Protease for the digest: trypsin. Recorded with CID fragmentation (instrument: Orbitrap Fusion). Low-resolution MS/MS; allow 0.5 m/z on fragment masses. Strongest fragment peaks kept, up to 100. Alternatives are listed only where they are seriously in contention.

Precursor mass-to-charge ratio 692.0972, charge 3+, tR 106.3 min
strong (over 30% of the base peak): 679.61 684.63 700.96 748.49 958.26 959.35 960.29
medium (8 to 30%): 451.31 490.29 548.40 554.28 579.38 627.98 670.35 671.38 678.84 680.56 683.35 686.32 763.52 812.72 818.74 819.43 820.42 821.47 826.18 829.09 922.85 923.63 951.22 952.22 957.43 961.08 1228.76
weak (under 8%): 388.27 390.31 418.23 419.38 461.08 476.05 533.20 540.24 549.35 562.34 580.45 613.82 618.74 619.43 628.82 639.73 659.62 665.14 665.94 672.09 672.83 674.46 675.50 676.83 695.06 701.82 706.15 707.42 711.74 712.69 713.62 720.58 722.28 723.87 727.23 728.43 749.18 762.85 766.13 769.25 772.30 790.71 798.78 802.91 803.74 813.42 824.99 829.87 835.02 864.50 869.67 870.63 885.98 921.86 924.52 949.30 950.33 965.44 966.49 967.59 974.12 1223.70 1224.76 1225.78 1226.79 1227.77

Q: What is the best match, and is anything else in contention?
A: [TMTpro]-IK[TMTpro]EQFLQQK[TMTpro] [0.99]

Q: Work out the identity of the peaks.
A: a1 at 390.31 | b1 at 418.23 | y1 at 451.31 | b3^2 at 490.29 | y6^2 at 548.40 | b4^2 at 554.28 | y2 at 579.38 | y2 iso1 at 580.45 | b5^2 at 627.98 | b6^2 at 684.63 | precursor-H2O^3 at 686.32 | y3 at 707.42 | b7^2 at 748.49 | b8^2 at 812.72 | y4 at 820.42 | y8^2 at 829.09 | y5 at 967.59

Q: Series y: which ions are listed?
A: y1, y2, y3, y4, y5, y6 and y8.

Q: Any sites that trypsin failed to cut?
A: Count: 1. Location: after K2.